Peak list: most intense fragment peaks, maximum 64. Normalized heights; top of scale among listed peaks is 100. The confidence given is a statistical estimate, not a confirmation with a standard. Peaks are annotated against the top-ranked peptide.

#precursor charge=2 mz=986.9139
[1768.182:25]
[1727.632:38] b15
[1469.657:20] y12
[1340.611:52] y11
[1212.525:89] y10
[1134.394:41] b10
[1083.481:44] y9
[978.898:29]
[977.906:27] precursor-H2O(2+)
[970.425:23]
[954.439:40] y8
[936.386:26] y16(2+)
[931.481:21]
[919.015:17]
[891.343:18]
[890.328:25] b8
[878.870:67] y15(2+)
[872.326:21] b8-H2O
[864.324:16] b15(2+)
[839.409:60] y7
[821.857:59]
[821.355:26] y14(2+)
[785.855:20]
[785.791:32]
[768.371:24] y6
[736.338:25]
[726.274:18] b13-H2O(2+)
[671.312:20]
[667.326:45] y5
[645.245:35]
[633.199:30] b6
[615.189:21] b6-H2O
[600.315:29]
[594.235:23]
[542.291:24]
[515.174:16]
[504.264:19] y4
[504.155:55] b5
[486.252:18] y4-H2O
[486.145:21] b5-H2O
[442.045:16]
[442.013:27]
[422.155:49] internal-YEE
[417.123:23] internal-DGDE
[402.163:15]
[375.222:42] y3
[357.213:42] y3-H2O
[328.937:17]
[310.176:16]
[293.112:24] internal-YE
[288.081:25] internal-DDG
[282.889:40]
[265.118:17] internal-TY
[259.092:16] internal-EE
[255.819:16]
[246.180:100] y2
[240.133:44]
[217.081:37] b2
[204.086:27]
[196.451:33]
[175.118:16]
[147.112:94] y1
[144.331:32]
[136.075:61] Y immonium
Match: TDDGDEKEEDATYEEVK (confidence 99%)
Formula: C80H121N19O39
Precursor mass error: +3.2 ppm
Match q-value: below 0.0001
Neutral mass: 1971.813 Da
Stretches of unproven order: G4-D5

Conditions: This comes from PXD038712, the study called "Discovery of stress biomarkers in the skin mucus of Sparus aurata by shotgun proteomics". The sample originates from Sparus aurata. Conditions of this sample: material: skin mucus; treatment: hypoxia. Protein cleavage by trypsin. Acquisition was done on Q Exactive.